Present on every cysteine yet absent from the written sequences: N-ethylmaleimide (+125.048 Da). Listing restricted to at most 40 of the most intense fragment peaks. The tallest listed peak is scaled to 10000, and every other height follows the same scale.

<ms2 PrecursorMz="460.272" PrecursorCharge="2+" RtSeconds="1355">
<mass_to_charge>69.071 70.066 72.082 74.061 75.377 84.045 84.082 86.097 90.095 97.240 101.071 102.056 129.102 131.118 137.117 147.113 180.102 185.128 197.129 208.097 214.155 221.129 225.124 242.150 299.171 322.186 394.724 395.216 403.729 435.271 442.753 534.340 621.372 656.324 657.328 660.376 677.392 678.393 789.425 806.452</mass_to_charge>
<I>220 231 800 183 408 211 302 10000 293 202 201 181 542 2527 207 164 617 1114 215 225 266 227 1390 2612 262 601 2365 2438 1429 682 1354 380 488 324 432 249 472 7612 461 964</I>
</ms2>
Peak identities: 185.128 (y1) | 322.186 (y2) | 435.271 (y3) | 534.340 (y4) | 621.372 (y5) | 678.393 (y6) | 806.452 (y7) | 403.729 (y7++) | 242.150 (b2) | 299.171 (b3) | 660.376 (y6-H2O) | 789.425 (y7-NH3) | 394.724 (y7-H2O++) | 395.216 (y7-NH3++) | 225.124 (b2-NH3) | 214.155 (a2) | 72.082 (immonium V) | 84.045 (immonium Q-NH3) | 86.097 (immonium L/I) | 101.071 (immonium Q)
Best match: IQGSVLHR[+10.0083] [near certain]
Molecular formula: C33[13C]6H68N10[15N]4O11; Explained intensity: 79%; Bond coverage: 7 of 7; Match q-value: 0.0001; Precursor neutral mass: 918.529 Da; Order taken from the database: none

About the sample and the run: Sample species: Drosophila melanogaster. Recorded for this sample: strain: S2R+; material: cells; silac mix: Hakai knockdown (heavy) vs lacZ control knockdown (light), forward. Peptides were produced with trypsin as the protease. Instrument: Q Exactive Plus, HCD.